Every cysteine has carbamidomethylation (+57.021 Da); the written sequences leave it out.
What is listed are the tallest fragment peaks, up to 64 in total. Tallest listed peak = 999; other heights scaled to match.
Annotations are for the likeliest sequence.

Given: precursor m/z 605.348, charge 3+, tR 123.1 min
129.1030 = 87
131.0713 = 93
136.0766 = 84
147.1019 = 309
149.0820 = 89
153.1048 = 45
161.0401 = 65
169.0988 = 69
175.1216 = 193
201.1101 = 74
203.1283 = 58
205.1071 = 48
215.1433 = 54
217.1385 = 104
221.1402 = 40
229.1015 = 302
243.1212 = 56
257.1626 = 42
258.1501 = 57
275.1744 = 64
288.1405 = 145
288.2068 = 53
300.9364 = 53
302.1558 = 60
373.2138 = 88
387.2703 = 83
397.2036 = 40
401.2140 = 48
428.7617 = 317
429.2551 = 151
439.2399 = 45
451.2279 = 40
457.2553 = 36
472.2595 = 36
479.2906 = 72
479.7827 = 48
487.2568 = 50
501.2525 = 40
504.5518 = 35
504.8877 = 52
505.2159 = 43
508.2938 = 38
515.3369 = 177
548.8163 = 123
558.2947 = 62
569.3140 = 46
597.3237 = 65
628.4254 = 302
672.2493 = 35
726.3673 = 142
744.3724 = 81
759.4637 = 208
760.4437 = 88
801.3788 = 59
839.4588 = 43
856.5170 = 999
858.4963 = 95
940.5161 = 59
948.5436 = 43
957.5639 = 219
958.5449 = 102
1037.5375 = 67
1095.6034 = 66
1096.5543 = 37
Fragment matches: a2 (129.1030), y1 (175.1216), IT internal (215.1433), PM internal (229.1015), b3 (288.1405), y2 (288.2068), GMI internal (302.1558), TGIT internal (373.2138), y3 (387.2703), y7 2+ (428.7617), b5 (472.2595), y8 2+ (479.2906), y4 (515.3369), PMLQV internal (569.3140), y5 (628.4254), b9-H2O (726.3673), b9 (744.3724), y6 (759.4637), b10-H2O (839.4588), y7 (856.5170), b11-H2O (940.5161), y8 (957.5639), b12-H2O (1037.5375)
Proposed sequence: VGMIAGGTGITPMLQVIR (99%)
Chemical formula: C79H140N22O22S2; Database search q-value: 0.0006; Organism: Homo sapiens

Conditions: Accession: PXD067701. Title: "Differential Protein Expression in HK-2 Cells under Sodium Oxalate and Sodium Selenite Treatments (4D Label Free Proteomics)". Origin (species): Homo sapiens. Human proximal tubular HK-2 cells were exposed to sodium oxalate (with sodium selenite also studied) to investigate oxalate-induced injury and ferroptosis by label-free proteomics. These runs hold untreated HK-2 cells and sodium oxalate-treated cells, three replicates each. Conditions of this sample: strain: HK-2; material: cells. The proteins were cleaved with trypsin. How were the spectra acquired? On Q Exactive, using HCD.